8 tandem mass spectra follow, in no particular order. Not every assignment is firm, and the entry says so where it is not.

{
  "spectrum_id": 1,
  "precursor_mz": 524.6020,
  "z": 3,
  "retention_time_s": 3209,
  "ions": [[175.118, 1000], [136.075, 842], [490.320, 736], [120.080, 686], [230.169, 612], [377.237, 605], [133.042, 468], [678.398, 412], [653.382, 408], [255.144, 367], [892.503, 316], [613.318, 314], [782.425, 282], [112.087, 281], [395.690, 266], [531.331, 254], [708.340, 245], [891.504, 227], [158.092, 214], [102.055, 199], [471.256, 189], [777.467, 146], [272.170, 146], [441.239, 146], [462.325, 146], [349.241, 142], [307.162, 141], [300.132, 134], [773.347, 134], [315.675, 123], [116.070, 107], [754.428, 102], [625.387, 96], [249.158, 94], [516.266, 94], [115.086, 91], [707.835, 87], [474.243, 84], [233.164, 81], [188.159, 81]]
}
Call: [TMT6plex]-FLYEC[Carbamidomethyl]PW[Oxidation]RR (fair)
Fragment assignments: 175.118 [y1], 136.075 [immonium Y], 490.320 [b2], 120.080 [immonium F], 230.169 [intact tag], 377.237 [b1], 133.042 [immonium C(cam)], 653.382 [b3], 613.318 [y4-NH3], 782.425 [b4], 112.087 [immonium R-NH3], 395.690 [y5++], 158.092 [y1-NH3], 102.055 [immonium E], 462.325 [a2], 349.241 [a1], 307.162 [y4-NH3++], 300.132 [PW[Oxidation] internal], 773.347 [y5-NH3], 315.675 [y4++], 754.428 [a4], 625.387 [a3], 516.266 [y3-NH3]

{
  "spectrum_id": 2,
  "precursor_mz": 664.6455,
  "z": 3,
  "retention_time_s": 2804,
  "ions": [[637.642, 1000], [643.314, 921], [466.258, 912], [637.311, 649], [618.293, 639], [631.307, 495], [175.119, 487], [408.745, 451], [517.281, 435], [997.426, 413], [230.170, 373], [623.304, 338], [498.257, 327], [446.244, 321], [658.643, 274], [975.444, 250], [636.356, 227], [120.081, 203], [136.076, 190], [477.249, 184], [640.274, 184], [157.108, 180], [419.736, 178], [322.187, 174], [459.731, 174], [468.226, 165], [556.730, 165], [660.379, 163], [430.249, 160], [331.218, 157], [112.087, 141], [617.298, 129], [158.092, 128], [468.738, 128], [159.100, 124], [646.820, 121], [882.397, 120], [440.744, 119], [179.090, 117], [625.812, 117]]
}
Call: [TMT6plex]-TDGDIEDDRLAAM[Oxidation]FR, carrying a sodium ion in place of a proton (+21.982 Da) at an undetermined site (good)
Fragment assignments: 643.314 [precursor-CH4SO+++], 466.258 [y8-CH4SO++], 618.293 [b4], 175.119 [y1], 408.745 [y7-CH4SO++], 997.426 [b7], 230.170 [intact tag], 498.257 [y8++], 446.244 [b2], 658.643 [precursor-H2O+++], 120.081 [immonium F], 157.108 [y1-H2O], 322.187 [y2], 660.379 [y6-CH4SO], 331.218 [b1], 112.087 [immonium R-NH3], 158.092 [y1-NH3], 882.397 [b6], 440.744 [y7++]

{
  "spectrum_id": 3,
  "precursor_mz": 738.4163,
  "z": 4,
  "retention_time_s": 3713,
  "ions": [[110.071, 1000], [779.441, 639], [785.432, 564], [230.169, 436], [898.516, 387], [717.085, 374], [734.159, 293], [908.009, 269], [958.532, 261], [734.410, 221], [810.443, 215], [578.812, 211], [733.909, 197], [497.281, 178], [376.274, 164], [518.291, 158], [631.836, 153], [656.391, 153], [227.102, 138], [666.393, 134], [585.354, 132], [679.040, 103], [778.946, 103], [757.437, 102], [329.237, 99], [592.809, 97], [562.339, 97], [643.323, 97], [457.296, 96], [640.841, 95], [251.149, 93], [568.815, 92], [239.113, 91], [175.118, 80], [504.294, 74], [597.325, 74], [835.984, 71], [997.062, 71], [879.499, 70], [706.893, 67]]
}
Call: [TMT6plex]-VQQAELHTGSLPQ[Deamidated]IQSTALRGEK[TMT6plex] (good)
Fragment assignments: 110.071 [immonium H], 779.441 [y12++], 785.432 [b5], 230.169 [intact tag], 898.516 [b6], 734.159 [precursor-NH3++++], 908.009 [y15++], 958.532 [y16++], 734.410 [precursor-NH3++++ iso1], 733.909 [precursor-H2O++++], 376.274 [y1], 518.291 [b7++], 631.836 [b10-H2O++], 656.391 [b4], 227.102 [PQ[Deamidated] internal], 666.393 [y10++], 585.354 [b3], 757.437 [a5], 329.237 [b1], 562.339 [y3], 457.296 [b2], 640.841 [b10++], 251.149 [LH internal], 568.815 [b8++], 239.113 [HT internal], 597.325 [b9++], 835.984 [y13++], 879.499 [y14++]

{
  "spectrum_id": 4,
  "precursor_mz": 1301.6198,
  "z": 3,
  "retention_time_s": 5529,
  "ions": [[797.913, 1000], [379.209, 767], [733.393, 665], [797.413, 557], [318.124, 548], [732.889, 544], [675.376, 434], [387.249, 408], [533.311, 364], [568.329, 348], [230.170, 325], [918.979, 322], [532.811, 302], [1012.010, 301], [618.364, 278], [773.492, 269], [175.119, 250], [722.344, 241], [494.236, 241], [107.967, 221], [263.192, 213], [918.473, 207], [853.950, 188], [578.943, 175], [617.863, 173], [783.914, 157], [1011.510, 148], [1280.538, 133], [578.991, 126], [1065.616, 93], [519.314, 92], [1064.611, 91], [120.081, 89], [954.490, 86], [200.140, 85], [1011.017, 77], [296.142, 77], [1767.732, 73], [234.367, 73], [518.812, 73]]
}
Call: [TMT6plex]-K[TMT6plex]ADYQAVDDEIEANIEEIDANEEDIDDGFR via the M+3 peak (good); [TMT6plex]-K[TMT6plex]ADYQAVDDEIEAN[Deamidated]IEEIDANEEDIDDGFR via the M+2 peak (speculative)
Fragment assignments for the first candidate: 797.913 [b10++ iso1], 379.209 [y3], 733.393 [b9++ iso1], 797.413 [b10++], 732.889 [b9++], 675.376 [b8++], 387.249 [b3++], 533.311 [b5++ iso1], 568.329 [b6++], 230.170 [intact tag], 918.979 [b12++ iso1], 532.811 [b5++], 1012.010 [b14++ iso2], 618.364 [b7++ iso1], 773.492 [b3], 175.119 [y1], 722.344 [y6], 494.236 [y4], 918.473 [b12++], 853.950 [b11++], 617.863 [b7++], 1011.510 [b14++ iso1], 1280.538 [y11], 1065.616 [b5 iso1], 1064.611 [b5], 120.081 [immonium F], 1011.017 [b14++]

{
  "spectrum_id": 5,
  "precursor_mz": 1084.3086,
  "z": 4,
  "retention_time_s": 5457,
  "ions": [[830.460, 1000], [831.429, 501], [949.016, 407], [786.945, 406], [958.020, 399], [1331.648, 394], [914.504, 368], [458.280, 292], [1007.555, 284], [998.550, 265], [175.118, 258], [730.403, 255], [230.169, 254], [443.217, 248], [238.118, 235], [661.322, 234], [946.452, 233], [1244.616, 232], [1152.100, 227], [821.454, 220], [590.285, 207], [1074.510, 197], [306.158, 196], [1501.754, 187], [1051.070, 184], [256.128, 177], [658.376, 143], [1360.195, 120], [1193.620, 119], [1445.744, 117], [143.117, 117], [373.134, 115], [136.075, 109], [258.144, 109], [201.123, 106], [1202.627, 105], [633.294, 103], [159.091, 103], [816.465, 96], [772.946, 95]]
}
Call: [TMT6plex]-LDLEEK[TMT6plex]EGSLSPASVSSDTLSDLGISGLQDGLAFHMR via the M+1 peak (firm)
Fragment assignments: 830.460 [b11++], 831.429 [y7], 949.016 [b14-H2O++], 786.945 [b10++], 958.020 [b14++], 1331.648 [y12], 914.504 [b13++], 458.280 [b2], 1007.555 [b15++], 998.550 [b15-H2O++], 175.118 [y1], 730.403 [b9++], 230.169 [intact tag], 443.217 [y3], 238.118 [SPA-H2O internal], 661.322 [y5], 946.452 [y8], 1244.616 [y11], 1152.100 [b18++], 821.454 [b11-H2O++], 590.285 [y4], 1074.510 [y9], 306.158 [y2], 1501.754 [y14], 1051.070 [b16++], 256.128 [SPA internal], 658.376 [b7++], 1360.195 [b22++], 1193.620 [b19-H2O++], 258.144 [GSL internal], 201.123 [SL internal], 1202.627 [b19++]

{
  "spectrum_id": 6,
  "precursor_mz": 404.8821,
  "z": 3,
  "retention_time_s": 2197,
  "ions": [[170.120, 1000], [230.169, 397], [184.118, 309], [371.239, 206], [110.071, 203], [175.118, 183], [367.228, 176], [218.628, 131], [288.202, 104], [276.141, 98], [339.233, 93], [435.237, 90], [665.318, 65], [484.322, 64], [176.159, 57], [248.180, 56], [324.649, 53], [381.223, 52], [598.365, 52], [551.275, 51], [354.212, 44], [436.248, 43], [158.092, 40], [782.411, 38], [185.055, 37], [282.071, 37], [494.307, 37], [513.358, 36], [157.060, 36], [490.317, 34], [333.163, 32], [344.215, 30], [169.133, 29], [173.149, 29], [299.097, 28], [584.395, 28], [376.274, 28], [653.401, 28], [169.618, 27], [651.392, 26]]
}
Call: [TMT6plex]-HS[Dehydrated]DNIM[Oxidation]IR (good)
Fragment assignments: 230.169 [intact tag], 184.118 [b1++], 371.239 [y3-CH4SO], 110.071 [immonium H], 175.118 [y1], 367.228 [b1], 218.628 [b2++], 288.202 [y2], 276.141 [b3++], 339.233 [a1], 435.237 [y3], 665.318 [b4], 484.322 [y4-CH4SO], 324.649 [b4-NH3++], 598.365 [y5-CH4SO], 551.275 [b3], 436.248 [b2], 158.092 [y1-NH3], 782.411 [y7-CH4SO], 185.055 [S[Dehydrated]D internal], 157.060 [S[Dehydrated]D-CO internal], 333.163 [b4++], 299.097 [S[Dehydrated]DN internal]

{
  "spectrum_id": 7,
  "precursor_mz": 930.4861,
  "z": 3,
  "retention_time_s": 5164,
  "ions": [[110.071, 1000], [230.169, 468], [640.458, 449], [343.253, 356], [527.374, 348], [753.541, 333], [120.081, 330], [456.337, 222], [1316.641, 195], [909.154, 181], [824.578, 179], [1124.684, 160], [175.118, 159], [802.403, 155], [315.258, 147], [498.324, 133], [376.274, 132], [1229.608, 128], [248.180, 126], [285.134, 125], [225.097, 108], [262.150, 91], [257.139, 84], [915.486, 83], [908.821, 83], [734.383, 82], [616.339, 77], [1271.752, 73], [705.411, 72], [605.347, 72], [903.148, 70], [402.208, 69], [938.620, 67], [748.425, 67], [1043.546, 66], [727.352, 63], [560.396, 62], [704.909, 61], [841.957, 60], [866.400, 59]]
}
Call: [TMT6plex]-LIALLANGEFHSGEQLGETLGM[Oxidation]SR via the M+1 peak (firm)
Fragment assignments: 110.071 [immonium H], 230.169 [intact tag], 640.458 [b4], 343.253 [b1], 527.374 [b3], 753.541 [b5], 120.081 [immonium F], 456.337 [b2], 1316.641 [y13-CH4SO], 909.154 [precursor-CH4SO+++ iso1], 824.578 [b6], 1124.684 [b9], 175.118 [y1], 802.403 [y8-CH4SO], 315.258 [a1], 1229.608 [y12-CH4SO], 285.134 [FH internal], 225.097 [HS internal], 262.150 [y2], 257.139 [FH-CO internal], 915.486 [y9-CH4SO], 908.821 [precursor-CH4SO+++], 616.339 [y6-CH4SO], 1271.752 [b10], 705.411 [b11++ iso1], 402.208 [y4-CH4SO], 938.620 [b7], 748.425 [b12++], 1043.546 [y10-CH4SO], 704.909 [b11++], 866.400 [y8]

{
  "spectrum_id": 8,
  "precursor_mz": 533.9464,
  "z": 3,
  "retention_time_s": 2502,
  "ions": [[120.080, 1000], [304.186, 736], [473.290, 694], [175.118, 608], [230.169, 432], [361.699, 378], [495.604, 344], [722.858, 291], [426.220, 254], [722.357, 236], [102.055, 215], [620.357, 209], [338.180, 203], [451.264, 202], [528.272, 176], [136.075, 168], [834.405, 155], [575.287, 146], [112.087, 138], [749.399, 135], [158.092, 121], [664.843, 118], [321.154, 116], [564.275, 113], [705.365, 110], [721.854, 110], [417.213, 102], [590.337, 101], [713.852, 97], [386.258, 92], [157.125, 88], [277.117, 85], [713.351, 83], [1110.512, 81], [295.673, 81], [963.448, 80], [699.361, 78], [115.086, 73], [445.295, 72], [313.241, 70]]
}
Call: DK[TMT6plex]FEEDRIYR (firm)
Fragment assignments: 120.080 [immonium F], 304.186 [y4++], 473.290 [b2], 175.118 [y1], 230.169 [intact tag], 361.699 [y5++], 495.604 [y9+++], 426.220 [y6++], 102.055 [immonium E], 620.357 [b3], 338.180 [y2], 451.264 [y3], 528.272 [precursor-NH3+++], 136.075 [immonium Y], 834.405 [y6-NH3], 575.287 [b7++], 112.087 [immonium R-NH3], 749.399 [b4], 158.092 [y1-NH3], 321.154 [y2-NH3], 564.275 [y8++], 705.365 [y5-NH3], 417.213 [y6-H2O++], 590.337 [y4-NH3], 277.117 [FE internal], 1110.512 [y8-NH3], 295.673 [y4-NH3++], 963.448 [y7-NH3], 445.295 [a2]

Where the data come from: The sample was taken from Mus musculus. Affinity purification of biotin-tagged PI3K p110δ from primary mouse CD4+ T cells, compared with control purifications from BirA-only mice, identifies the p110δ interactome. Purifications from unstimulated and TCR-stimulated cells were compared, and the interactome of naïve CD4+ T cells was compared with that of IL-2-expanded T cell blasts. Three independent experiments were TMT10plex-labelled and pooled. Sample details: material: CD4+ T cell blasts; extract: streptavidin affinity purification; mixed: p110δ-AviTag vs control pull-down, unstimulated vs TCR-stimulated. Proteins were proteolysed with trypsin. Mass spectrometer Q Exactive Plus, fragmentation HCD.